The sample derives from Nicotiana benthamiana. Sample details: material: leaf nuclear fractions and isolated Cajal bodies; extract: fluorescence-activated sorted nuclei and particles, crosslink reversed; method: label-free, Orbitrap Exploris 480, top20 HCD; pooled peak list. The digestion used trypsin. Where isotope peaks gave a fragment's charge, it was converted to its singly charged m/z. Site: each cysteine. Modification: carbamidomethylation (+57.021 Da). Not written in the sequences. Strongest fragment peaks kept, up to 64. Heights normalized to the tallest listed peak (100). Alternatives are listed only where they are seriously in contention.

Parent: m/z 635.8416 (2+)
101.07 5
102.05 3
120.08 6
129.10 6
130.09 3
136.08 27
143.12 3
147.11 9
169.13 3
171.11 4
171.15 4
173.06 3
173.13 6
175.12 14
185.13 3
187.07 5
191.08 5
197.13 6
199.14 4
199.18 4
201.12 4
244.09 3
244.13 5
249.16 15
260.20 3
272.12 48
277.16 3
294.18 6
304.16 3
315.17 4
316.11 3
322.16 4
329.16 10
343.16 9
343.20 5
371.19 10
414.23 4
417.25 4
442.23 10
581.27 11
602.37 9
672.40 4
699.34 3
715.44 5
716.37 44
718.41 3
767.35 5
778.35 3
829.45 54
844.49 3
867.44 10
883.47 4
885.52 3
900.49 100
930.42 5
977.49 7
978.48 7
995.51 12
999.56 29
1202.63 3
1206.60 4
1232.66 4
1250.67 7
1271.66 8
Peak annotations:
immonium E	102.05
internal VA-CO	143.12
internal VA	171.11
internal VV-CO	171.15
b2+	173.06
y1+	175.12
internal AI	185.13
internal VV	199.14
a3+	244.13
b3+	272.12
y2+	304.16
a4+	343.20
b4+	371.19
a5+	414.23
y3+	417.25
b5+	442.23
y6-NH3+	699.34
y6+	716.37
y7+	829.45
y8-NH3+	883.47
y8+	900.49
y9+	999.56
Best match: GDVVAINNALER
Confidence in the match: 99%
Runners-up: none close
Modifications: none
Formula: C53H91N17O19
Precursor mass error: +0.7 ppm
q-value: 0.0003
Order not fixed by the main ion series: G1-D2, N7-A9